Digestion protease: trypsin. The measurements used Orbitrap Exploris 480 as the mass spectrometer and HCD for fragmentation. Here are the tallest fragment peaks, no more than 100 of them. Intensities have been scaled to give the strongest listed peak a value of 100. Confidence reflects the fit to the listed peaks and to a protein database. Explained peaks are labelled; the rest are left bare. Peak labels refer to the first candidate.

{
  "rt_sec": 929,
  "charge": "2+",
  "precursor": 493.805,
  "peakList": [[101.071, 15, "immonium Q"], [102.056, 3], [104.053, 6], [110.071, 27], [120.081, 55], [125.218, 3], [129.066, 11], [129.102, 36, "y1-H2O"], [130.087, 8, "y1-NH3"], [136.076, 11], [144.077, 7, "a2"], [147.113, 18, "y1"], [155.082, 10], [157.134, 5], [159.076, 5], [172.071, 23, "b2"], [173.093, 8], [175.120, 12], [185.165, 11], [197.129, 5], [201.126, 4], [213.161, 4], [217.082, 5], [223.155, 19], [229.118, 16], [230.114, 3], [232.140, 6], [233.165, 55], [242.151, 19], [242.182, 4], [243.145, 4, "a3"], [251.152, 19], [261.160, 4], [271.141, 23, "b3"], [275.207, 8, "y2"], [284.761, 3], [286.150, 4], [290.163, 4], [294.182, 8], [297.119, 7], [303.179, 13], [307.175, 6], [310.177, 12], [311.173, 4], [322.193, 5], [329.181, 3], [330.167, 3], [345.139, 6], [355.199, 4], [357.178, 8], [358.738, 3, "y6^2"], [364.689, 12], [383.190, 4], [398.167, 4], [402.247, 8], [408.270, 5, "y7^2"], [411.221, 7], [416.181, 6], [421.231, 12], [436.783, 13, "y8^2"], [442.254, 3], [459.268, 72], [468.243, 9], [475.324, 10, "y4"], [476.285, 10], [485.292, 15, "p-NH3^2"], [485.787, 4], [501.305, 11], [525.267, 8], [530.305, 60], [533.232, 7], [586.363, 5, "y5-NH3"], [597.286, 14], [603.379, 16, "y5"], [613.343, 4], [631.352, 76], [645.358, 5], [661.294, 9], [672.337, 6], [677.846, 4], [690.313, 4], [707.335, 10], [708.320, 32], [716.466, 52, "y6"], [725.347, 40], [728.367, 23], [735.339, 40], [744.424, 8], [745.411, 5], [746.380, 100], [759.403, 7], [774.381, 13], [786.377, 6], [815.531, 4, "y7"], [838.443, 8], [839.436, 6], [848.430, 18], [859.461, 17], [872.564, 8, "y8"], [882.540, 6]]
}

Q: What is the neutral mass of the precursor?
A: 985.595 Da; that is (m/z − 1.00728) times 2.

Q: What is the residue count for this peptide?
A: It has 9 residues.

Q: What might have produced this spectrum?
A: NGVLQSLKK (0.99)
Apparently also in the isolation window: GALDTAGVAGR, charge 2, m/z 494.27; its peaks: b2 (129.066), y1 (175.120), y2 (232.140), b3 (242.151), y3 (303.179), b4 (357.178), y4 (402.247), y5 (459.268), y6 (530.305), y7 (631.352), y8 (746.380), y9 (859.461)